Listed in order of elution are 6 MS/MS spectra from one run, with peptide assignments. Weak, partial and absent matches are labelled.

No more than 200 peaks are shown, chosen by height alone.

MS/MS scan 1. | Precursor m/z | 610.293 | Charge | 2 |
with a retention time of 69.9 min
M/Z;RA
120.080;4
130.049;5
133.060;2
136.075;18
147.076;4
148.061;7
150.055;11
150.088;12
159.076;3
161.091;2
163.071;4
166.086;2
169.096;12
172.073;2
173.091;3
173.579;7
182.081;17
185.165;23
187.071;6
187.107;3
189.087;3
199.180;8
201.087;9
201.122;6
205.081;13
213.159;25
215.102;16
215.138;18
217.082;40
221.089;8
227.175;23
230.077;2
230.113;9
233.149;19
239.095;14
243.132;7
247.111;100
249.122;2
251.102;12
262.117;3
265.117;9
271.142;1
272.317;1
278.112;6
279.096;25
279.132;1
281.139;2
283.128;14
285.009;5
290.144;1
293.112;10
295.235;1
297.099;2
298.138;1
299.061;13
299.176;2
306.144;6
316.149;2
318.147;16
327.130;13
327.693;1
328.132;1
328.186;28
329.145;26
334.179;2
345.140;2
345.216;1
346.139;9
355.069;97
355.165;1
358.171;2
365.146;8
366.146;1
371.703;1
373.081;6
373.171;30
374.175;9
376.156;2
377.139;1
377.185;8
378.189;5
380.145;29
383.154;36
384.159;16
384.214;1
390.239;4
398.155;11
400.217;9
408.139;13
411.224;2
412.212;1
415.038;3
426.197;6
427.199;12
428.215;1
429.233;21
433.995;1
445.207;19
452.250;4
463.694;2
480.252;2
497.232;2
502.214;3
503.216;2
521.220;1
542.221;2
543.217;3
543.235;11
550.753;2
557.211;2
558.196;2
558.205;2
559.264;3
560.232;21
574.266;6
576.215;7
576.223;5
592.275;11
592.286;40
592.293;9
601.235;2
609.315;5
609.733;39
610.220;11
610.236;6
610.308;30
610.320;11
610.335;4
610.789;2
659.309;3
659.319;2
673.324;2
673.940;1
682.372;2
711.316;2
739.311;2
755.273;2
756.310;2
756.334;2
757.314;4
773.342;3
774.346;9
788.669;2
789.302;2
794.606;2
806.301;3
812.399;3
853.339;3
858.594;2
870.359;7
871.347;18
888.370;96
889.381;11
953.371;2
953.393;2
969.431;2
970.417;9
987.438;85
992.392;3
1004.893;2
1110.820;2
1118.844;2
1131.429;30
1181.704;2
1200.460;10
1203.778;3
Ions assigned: y2 +LT (233.149) | b2 +VD (215.102) | b3 +N (329.145) | b4 +V (428.215) | b5 +D (543.235) | b9 (888.370) | b10 +V (987.438) | y2-18 (215.138) | y4-17 (429.233) | b8-18 (756.310) | b9-18 (870.359) | b9-17 (871.347) | b10-18 (969.431) | b10-17 (970.417) | a2 (187.107) | a4 (400.217) | int. GNV (271.142) | int. SGNV (358.171)
Candidate sequences:
- VDNVDSSGNVLT [medium, 65%]

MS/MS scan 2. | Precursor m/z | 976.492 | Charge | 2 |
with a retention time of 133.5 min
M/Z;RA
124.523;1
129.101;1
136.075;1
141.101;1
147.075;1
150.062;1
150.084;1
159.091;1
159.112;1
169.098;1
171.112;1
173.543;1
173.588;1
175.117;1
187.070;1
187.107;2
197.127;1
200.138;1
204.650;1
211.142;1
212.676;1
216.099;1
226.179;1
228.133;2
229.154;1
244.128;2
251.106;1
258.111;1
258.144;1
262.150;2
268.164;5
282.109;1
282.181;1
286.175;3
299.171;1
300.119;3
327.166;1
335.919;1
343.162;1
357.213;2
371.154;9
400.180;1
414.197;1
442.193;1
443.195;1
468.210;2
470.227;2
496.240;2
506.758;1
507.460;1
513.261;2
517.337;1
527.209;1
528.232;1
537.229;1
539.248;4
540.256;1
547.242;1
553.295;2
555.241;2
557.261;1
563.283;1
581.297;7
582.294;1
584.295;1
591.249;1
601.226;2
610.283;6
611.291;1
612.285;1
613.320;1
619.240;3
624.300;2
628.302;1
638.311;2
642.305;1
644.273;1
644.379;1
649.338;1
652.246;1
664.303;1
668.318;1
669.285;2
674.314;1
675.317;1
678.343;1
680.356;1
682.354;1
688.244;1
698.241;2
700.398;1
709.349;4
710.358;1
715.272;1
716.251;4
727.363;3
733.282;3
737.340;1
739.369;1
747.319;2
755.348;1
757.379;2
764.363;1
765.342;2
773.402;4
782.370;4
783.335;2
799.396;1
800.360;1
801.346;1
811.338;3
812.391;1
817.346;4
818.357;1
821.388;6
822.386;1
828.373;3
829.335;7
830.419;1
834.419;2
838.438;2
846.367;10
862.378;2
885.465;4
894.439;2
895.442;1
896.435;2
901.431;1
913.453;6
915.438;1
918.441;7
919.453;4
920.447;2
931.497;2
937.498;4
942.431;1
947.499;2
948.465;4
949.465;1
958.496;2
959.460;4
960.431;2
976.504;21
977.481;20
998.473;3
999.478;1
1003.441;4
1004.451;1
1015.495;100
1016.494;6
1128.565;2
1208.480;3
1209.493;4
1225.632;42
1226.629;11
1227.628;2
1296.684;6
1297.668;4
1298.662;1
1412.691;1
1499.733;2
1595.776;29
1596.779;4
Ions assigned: y1 +R (175.117) | y2 +S (262.150) | y7 (821.388) | y8 +P (918.441) | y9 +P (1015.495) | y10 +L (1128.565) | y11 +P (1225.632) | y11^2 (613.320) | y15 (1595.776) | b2 +VS (187.107) | b3 +V (286.175) | b4 +A (357.213) | b8 (727.363) | b10 +PL (937.498) | y9-17 (998.473) | b2-18 (169.098) | b3-18 (268.164) | b7-18 (638.311) | b8-18 (709.349) | a2 (159.112) | int. VA (171.112) | int. DA (187.070) | int. PL (211.142) | int. SVA (258.144) | int. PSD-18 (282.109) | int. APL (282.181) | int. PSD (300.119) | int. APSD (371.154) | int. PSDAP (468.210) | immonium Y (136.075) | b8-18 iso1 (710.358) | y7 iso1 (822.386) | y9-17 iso1 (999.478) | y9 iso1 (1016.494) | y11 iso1 (1226.629) | y11 iso2 (1227.628) | y15 iso1 (1596.779)
Candidate sequences:
- VSVAPSDAPLPPPGQYNSR [fairly high, 90%]
Cleavages seen: 10 of 18

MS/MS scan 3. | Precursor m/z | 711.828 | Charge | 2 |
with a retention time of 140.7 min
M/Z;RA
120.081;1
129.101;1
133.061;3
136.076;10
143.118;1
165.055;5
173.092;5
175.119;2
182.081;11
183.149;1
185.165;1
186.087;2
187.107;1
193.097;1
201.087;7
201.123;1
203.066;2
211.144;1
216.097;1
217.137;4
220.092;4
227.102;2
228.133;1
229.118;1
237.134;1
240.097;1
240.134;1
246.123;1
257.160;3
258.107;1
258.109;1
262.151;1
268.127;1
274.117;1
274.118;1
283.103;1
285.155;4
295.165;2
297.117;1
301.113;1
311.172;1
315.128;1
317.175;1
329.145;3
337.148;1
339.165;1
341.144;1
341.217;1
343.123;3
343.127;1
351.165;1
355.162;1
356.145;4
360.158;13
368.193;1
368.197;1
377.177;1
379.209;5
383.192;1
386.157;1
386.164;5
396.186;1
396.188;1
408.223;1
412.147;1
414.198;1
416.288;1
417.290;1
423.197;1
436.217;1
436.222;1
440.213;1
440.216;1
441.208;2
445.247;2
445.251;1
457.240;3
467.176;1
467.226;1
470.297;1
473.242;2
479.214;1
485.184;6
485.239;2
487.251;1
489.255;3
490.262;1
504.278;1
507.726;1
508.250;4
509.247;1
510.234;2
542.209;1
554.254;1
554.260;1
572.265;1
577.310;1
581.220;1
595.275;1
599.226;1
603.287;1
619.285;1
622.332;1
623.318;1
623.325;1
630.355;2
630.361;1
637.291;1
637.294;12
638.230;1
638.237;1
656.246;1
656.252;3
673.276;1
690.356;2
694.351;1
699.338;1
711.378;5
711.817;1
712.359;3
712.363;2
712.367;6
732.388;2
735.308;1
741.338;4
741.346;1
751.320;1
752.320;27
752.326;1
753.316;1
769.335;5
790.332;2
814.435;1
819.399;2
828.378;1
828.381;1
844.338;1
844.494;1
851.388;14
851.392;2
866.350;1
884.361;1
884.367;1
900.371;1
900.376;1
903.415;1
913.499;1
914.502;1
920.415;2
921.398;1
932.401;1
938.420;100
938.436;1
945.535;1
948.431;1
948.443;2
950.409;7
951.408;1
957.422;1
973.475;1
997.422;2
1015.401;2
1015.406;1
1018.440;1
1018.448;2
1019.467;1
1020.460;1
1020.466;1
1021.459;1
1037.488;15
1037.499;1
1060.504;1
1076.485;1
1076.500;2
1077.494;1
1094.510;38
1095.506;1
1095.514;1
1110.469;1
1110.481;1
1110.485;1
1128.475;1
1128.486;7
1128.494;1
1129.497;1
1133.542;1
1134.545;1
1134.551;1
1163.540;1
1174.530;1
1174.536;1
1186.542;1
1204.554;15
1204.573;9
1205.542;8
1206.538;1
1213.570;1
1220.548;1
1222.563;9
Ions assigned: y1 +Y (182.081) | y2 +L (295.165) | y6 (595.275) | y9 +PEE (950.409) | b3 +MID (360.158) | b4 +L (473.242) | b6 +PE (699.338) | b7 +E (828.381) | b8 +E (957.422) | b11 +GGG (1128.486) | y9-18 (932.401) | b11-18 (1110.481) | a2 (217.137) | a4 (445.247) | immonium Y (136.076) | y9 iso1 (951.408) | b11 iso1 (1129.497)
Candidate sequences:
- MIDLPEEEGGGLY [low, 60%]

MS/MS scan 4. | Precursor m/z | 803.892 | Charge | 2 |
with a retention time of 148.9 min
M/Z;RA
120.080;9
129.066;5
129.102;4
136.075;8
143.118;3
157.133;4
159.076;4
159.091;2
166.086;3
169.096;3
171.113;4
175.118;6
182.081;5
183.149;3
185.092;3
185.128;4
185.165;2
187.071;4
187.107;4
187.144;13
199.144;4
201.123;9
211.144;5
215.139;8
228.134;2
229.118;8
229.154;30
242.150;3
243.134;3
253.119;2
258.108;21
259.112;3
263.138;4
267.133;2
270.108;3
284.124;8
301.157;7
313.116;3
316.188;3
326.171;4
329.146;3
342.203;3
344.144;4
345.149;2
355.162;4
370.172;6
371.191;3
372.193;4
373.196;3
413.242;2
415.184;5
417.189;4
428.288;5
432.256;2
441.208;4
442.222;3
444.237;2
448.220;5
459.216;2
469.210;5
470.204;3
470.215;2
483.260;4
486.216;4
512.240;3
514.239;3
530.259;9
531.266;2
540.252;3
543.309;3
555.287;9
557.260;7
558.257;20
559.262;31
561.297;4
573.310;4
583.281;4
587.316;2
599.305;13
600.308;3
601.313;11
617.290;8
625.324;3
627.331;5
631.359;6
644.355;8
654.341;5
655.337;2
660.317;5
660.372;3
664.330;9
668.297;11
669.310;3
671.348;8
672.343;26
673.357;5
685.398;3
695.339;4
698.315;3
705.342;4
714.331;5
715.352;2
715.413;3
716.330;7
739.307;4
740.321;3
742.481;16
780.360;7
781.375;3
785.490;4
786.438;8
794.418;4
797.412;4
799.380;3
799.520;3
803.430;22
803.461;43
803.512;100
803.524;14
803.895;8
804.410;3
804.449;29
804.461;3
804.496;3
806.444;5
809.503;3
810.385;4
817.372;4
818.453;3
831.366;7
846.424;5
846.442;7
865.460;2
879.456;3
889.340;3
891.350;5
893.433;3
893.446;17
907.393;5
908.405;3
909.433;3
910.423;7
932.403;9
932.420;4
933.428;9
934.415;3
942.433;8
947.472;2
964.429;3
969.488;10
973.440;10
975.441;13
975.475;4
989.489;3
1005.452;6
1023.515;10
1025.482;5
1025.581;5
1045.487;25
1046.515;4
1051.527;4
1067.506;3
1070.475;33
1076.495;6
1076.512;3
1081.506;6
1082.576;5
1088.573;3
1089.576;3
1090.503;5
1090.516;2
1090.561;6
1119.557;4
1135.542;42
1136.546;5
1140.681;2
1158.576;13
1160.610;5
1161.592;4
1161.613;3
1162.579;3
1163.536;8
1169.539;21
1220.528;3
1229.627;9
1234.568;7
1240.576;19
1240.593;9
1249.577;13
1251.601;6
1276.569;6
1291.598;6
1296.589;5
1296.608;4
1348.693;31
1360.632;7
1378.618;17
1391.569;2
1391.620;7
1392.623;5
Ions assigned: y2 +PL (229.154) | y3 +S (316.188) | y7 (714.331) | y10^2 +DHL (540.252) | y12 +TA (1251.601) | b2 +IG (171.113) | b8 (780.360) | b9 +L (893.446) | b11 +PE (1119.557) | b13 +GD (1291.598) | b14 +S (1378.618) | y2-18 (211.144) | y12-18^2 (617.290) | b12-18 (1158.576) | b14-18 (1360.632) | a2 (143.118)
Candidate sequences:
- IGNATADHLPEGDSPL [medium, 70%]

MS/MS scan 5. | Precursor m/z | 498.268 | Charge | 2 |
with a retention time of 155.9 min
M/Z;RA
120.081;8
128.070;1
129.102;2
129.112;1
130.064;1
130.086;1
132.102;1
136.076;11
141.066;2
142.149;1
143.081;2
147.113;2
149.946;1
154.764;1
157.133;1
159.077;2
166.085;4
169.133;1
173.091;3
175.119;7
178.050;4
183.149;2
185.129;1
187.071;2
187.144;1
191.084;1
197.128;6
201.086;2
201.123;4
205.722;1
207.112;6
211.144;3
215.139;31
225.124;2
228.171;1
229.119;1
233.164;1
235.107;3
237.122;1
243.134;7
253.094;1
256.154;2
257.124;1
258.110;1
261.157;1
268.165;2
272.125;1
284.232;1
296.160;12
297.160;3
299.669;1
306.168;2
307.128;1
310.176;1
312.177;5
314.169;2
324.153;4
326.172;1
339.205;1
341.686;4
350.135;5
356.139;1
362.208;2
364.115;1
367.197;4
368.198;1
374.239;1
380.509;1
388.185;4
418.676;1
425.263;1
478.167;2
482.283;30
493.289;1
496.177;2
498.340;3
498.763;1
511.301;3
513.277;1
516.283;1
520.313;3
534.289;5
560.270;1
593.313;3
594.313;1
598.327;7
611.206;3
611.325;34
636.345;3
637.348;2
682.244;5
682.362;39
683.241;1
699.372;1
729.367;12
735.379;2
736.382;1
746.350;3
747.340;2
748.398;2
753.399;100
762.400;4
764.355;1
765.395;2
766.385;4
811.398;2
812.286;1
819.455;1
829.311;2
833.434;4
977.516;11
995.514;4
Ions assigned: y1 +R (175.119) | y2 +H (312.177) | y3 +I (425.263) | y4 +G (482.283) | y5 +E (611.325) | y5^2 (306.168) | y6 +A (682.362) | y6^2 (341.686) | y7 +A (753.399) | b2 +EI (243.134) | b3 +A (314.169) | y5-18 (593.313) | b2-18 (225.124) | b3-18 (296.160) | b4-18 (367.197) | a2 (215.139) | int. AA (143.081) | int. IA-28 (157.133) | int. EG-28 (159.077) | int. AE-28 (173.091) | int. IA (185.129) | int. EG (187.071) | int. AE (201.086) | int. AEG (258.110) | int. AAE (272.125) | immonium R (129.112) | b3-18 iso1 (297.160) | b4-18 iso1 (368.198) | y5-18 iso1 (594.313)
Candidate sequences:
- EIAAEGIHR [high, 99%]
Cleavages seen: 7 of 8

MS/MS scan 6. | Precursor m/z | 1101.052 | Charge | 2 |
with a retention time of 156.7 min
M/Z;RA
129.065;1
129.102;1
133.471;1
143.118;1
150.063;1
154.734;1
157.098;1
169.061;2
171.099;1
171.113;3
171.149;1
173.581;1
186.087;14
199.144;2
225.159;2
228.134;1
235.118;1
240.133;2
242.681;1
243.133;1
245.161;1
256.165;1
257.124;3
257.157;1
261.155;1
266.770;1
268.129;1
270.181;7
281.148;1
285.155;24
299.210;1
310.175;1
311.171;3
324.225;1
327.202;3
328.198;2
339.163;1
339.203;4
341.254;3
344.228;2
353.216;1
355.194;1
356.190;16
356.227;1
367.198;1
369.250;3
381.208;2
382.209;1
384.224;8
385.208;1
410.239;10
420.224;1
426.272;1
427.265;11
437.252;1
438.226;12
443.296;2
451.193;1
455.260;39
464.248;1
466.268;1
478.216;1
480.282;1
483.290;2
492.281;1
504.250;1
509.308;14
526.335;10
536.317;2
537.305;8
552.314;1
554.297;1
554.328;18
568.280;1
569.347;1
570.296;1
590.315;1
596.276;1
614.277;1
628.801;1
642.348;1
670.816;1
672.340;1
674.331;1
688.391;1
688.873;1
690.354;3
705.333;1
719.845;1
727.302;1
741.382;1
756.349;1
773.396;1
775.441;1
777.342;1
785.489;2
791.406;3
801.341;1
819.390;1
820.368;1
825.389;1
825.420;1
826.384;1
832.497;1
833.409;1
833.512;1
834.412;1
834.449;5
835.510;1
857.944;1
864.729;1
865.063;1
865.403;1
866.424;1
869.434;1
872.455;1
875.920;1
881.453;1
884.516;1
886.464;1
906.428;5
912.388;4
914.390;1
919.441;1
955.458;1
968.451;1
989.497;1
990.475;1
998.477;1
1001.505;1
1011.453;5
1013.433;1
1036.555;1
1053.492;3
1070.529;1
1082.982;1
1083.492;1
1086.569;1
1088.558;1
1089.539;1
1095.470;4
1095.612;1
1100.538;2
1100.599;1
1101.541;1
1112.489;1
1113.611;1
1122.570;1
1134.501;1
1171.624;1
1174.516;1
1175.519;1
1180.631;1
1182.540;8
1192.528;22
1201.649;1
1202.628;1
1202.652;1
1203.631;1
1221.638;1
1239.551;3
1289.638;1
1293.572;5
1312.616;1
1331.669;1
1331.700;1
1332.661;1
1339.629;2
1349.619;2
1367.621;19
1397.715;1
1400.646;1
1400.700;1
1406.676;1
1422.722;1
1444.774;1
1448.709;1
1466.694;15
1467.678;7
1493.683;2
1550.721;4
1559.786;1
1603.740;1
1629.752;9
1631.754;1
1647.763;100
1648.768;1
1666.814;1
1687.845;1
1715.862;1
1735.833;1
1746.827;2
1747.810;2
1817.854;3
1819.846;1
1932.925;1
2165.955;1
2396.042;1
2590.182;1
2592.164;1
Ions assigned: y2 +VY (281.148) | y9 (1095.470) | y10 +P (1192.528) | y11 +T (1293.572) | y13 +SI (1493.683) | y14 +G (1550.721) | y15 +P (1647.763) | y16 +V (1746.827) | y17 +A (1817.854) | b2 +GQ (186.087) | b3 +V (285.155) | b4 +V (384.224) | b5 +A (455.260) | b6 +V (554.328) | y10-18 (1174.516) | y15-18 (1629.752) | y16-17^2 (865.403) | b2-17 (169.061) | b3-17 (268.129) | b4-17 (367.198) | b5-18 (437.252) | b6-18 (536.317) | b6-17 (537.305) | b20-18^2 (1001.505) | a3 (257.157) | a4 (356.227) | a5 (427.265) | a6 (526.335) | int. VA-28 (143.118) | int. VA (171.113) | int. VV-28 (171.149) | int. VV (199.144) | int. QV (228.134) | int. PH (235.118) | int. VVA (270.181) | int. QVV (327.202) | int. VVAV (369.250) | int. PHTD (451.193) | int. PHTDFE (727.302) | y10-18 iso1 (1175.519) | y15 iso1 (1648.768)
Candidate sequences:
- GQVVAVPGSITPHTDFEGQVY [high, 99%]
Cleavages seen: 11 of 20

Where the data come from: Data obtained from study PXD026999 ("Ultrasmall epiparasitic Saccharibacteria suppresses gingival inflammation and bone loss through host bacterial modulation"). Biological source: Schaalia odontolytica. Cells grown 24 h in BHI; SDS boiling, freeze-thaw and washes to purify cell walls; mutanolysin release of cell wall proteins; FASP trypsin digestion; C18 cleanup; nanoLC-MS/MS on Orbitrap Fusion. The sample: material: cell wall; medium: brain heart infusion (BHI) broth; time: 24 h growth; extract: mutanolysin-released cell wall proteins. Proteins were cut into peptides with trypsin. Instrument = Orbitrap Fusion.